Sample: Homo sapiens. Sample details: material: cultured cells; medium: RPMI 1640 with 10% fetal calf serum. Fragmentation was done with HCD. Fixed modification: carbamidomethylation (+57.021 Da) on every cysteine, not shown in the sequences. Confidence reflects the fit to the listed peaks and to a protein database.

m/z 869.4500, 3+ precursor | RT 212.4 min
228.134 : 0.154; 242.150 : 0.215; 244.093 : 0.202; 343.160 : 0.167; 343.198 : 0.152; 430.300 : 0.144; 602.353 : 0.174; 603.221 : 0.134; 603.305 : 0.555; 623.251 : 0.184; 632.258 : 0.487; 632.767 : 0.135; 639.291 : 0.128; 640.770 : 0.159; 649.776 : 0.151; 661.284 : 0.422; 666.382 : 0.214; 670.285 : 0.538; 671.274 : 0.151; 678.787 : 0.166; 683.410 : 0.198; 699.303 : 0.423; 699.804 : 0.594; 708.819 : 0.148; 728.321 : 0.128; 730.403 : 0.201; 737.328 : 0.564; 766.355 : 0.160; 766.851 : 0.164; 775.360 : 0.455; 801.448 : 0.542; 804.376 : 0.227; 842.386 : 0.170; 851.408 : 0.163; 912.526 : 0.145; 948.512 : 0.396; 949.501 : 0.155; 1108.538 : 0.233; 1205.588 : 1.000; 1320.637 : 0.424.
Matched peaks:
- 1205.59: y11
- 603.31: y11++
- 801.45: y8
- 1320.64: y12
- 948.51: y9
- 1108.54: y10
- 242.15: b2
- 666.38: b6-NH3
- 730.40: y7
- 683.41: b6
- 602.35: y6
- 343.16: internal VQD
- 343.20: b3
- 430.30: y4
Candidates, best first:
1. QLTLQVLDFVQDPCFAQGDGLIK at M+1 | good, 90%
Formula: C117H185N29O36S | Calculated mass: 2604.3258 Da | Share of listed intensity explained: 41% | Species: Homo sapiens